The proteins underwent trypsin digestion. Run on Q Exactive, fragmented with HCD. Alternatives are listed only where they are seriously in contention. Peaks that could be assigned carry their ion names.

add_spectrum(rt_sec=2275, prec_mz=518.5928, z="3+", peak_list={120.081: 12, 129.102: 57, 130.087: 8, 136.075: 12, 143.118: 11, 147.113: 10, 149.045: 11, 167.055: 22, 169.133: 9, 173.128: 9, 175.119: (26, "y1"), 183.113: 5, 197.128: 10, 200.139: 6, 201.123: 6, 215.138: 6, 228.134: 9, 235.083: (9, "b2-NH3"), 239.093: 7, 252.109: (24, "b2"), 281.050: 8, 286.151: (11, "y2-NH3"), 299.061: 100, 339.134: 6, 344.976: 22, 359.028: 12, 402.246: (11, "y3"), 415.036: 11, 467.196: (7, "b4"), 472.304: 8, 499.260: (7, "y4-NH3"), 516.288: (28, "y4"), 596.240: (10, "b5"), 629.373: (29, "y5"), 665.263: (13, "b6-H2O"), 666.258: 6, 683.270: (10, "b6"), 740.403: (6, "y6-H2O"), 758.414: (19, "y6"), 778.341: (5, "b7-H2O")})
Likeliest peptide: NHSQESLELNVQR
Conf.: near certain, 99%
Precursor mass error: -1.8 ppm
Intensity explained: 36%
Backbone bonds with an ion: 9 of 12
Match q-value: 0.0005
Precursor neutral mass: 1552.757 Da